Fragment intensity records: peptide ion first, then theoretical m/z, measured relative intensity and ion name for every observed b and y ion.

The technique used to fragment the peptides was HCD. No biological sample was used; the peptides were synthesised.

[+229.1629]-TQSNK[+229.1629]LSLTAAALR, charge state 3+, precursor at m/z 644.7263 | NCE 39
(175.119 1000) = y1 | (787.469 417) = b11(2+) | (509.308 333) = b5(2+) | (609.366 333) = b7(2+) | (716.432 333) = b9(2+)
(751.951 333) = b10(2+) | (565.850 278) = b6(2+) | (802.478 250) = y8 | (331.218 222) = b1 | (665.908 222) = b8(2+)
(822.988 222) = b12(2+) | (879.530 222) = b13(2+) | (602.362 139) = y6 | (801.480 139) = y13(2+) | (459.276 111) = b2
(715.446 111) = y7 | (737.451 111) = y12(2+) | (915.562 111) = y9 | (288.203 83) = y2 | (430.277 83) = y4
(501.314 83) = y5 | (660.351 83) = b4 | (359.240 56) = y3 | (546.308 56) = b3 | (636.914 56) = y10(2+)
(693.935 56) = y11(2+)

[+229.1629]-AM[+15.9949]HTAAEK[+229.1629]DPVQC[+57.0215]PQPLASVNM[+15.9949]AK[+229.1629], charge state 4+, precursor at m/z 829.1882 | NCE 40
(715.379 1000) = b9(2+) | (447.313 610) = y2 | (376.276 520) = y1 | (877.469 460) = b12(2+) | (813.440 420) = b11(2+)
(708.391 390) = y4 | (477.255 320) = b9(3+) | (829.443 310) = y18(3+) | (957.466 300) = b7 | (585.302 290) = b3
(1070.040 210) = b15(2+) | (894.492 200) = y6 | (828.424 160) = b6 | (965.529 160) = y7 | (594.348 150) = y3
(1175.666 150) = y9 | (542.629 130) = b11(3+) | (657.866 120) = b8(2+) | (301.207 110) = b1 | (343.678 110) = b4(2+)
(807.460 110) = y5 | (293.154 100) = b3(2+) | (379.197 100) = b5(2+) | (448.243 100) = b2 | (638.659 90) = b13(3+)
(763.906 90) = b10(2+) | (509.606 80) = b10(3+) | (869.454 70) = b20(3+) | (354.699 50) = y4(2+) | (414.715 50) = b6(2+)
(588.336 50) = y9(2+) | (686.349 50) = b4 | (757.386 50) = b5 | (786.429 50) = y17(3+) | (297.678 40) = y3(2+)
(479.237 40) = b7(2+) | (1210.627 40) = b18(2+) | (1429.751 40) = b9 | (438.913 20) = b8(3+) | (713.696 20) = b15(3+)

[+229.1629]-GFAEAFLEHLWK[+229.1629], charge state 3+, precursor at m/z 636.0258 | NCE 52
(634.340 1000) = b4 | (705.377 670) = b5 | (376.276 440) = y1 | (562.355 380) = y2 | (505.297 320) = b3
(434.260 260) = b2 | (852.445 250) = b6 | (287.192 170) = b1 | (675.439 110) = y3 | (965.529 40) = b7
(812.498 10) = y4

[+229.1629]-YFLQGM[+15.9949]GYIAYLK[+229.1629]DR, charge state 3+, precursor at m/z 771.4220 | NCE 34
(175.119 1000) = y1 | (393.234 530) = b1 | (540.302 430) = b2 | (653.386 380) = b3 | (781.445 350) = b4
(766.411 310) = y11(2+) | (994.588 310) = y6 | (664.382 250) = y9(2+) | (838.466 220) = b5 | (923.551 170) = y5
(497.798 160) = y6(2+) | (554.340 120) = y7(2+) | (1107.672 120) = y7 | (760.488 110) = y4 | (1069.573 110) = b14(2+)
(462.279 90) = y5(2+) | (647.404 80) = y3 | (1042.523 80) = b7 | (290.146 70) = y2 | (380.748 70) = y4(2+)
(635.871 70) = y8(2+) | (830.440 60) = y12(2+) | (960.516 40) = y14(2+) | (1327.757 40) = y9 | (324.206 30) = y3(2+)
(886.982 30) = y13(2+) | (1205.586 30) = b8 | (985.501 20) = b6

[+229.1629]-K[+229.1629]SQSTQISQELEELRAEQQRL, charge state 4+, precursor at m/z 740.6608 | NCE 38
(559.832 1000) = b6(2+) | (507.296 456) = y8(2+) | (616.374 443) = b7(2+) | (788.441 354) = b10(2+) | (495.803 279) = b5(2+)
(659.890 266) = b8(2+) | (744.400 240) = y6 | (450.754 228) = y7(2+) | (864.947 228) = y14(2+) | (401.763 215) = b3(2+)
(445.279 215) = b4(2+) | (544.320 203) = y4 | (692.881 203) = y11(2+) | (723.919 203) = b9(2+) | (571.817 165) = y9(2+)
(636.339 114) = y10(2+) | (294.218 101) = b1(2+) | (337.734 101) = b2(2+) | (921.489 101) = y15(2+) | (673.363 89) = y5
(909.504 89) = b12(2+) | (587.428 76) = b1 | (806.108 76) = b17(3+) | (416.262 63) = y3 | (739.414 63) = b15(3+)
(757.402 63) = y12(2+) | (844.983 63) = b11(2+) | (1079.559 63) = y18(2+) | (288.203 51) = y2 | (821.431 51) = y13(2+)
(891.480 51) = b19(3+) | (974.025 51) = b13(2+) | (985.519 51) = y16(2+) | (1118.657 51) = b6 | (889.551 38) = b4
(990.598 38) = b5 | (1036.043 38) = y17(2+) | (1187.104 38) = y20(2+) | (132.102 25) = y1 | (674.460 25) = b2
(802.519 25) = b3 | (848.794 25) = b18(3+)

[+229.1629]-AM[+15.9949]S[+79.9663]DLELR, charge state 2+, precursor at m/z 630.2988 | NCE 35
(288.203 1000) = y2 | (530.330 590) = y4 | (175.119 420) = y1 | (301.207 140) = b1 | (645.357 140) = y5
(417.246 90) = y3 | (730.268 70) = b4 | (972.395 60) = b6 | (448.243 30) = b2 | (843.352 30) = b5
(812.355 20) = y6

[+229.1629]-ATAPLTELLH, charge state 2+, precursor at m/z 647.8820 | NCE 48
(156.077 1000) = y1 | (473.292 700) = b3 | (402.255 280) = b2 | (683.429 210) = b5 | (784.477 140) = b6
(913.519 140) = b7 | (301.207 130) = b1 | (570.345 90) = b4 | (269.161 60) = y2 | (1026.603 10) = b8

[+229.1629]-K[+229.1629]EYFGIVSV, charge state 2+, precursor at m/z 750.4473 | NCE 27
(648.392 1000) = b7(2+) | (598.858 540) = b6(2+) | (691.908 390) = b8(2+) | (542.316 80) = b5(2+) | (513.805 60) = b4(2+)
(205.118 50) = y2 | (1196.708 40) = b6 | (304.187 30) = y3 | (879.534 20) = b3 | (1026.602 20) = b4
(1295.776 20) = b7 | (716.471 10) = b2 | (1083.624 10) = b5

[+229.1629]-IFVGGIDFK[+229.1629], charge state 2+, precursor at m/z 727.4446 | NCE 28
(523.344 1000) = y2 | (931.545 680) = b7 | (343.254 630) = b1 | (865.498 480) = y6 | (1111.635 450) = y8
(589.391 430) = b3 | (490.323 340) = b2 | (964.567 250) = y7 | (638.371 150) = y3 | (646.413 130) = b4
(808.477 120) = y5 | (376.276 110) = y1 | (816.518 90) = b6 | (703.434 80) = b5 | (1078.613 50) = b8

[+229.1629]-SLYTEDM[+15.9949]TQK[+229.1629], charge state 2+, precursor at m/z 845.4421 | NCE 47
(317.202 1000) = b1 | (430.286 600) = b2 | (504.334 390) = y2 | (376.276 310) = y1 | (593.350 290) = b3
(938.467 160) = b6 | (694.397 110) = b4 | (605.382 100) = y3 | (823.440 60) = b5

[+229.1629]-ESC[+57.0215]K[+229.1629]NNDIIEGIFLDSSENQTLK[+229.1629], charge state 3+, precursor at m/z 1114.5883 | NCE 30
(653.827 1000) = b7(2+) | (859.943 820) = b11(2+) | (916.485 820) = b12(2+) | (831.432 770) = b10(2+) | (766.911 630) = b9(2+)
(1250.643 590) = y9 | (990.019 580) = b13(2+) | (1104.075 580) = b15(2+) | (1135.616 550) = y8 | (376.276 520) = y1
(1046.561 490) = b14(2+) | (710.369 480) = b8(2+) | (1510.795 310) = y11 | (1048.584 280) = y7 | (1363.727 270) = y10
(590.407 250) = y3 | (832.509 230) = y5 | (961.552 190) = y6 | (489.360 180) = y2 | (1312.649 160) = b19(2+)
(1191.619 150) = b6 | (1147.591 120) = b16(2+) | (1191.107 110) = b17(2+) | (359.213 90) = b1 | (596.313 80) = b6(2+)
(718.466 80) = y4 | (1376.679 80) = b20(2+) | (1680.901 80) = y13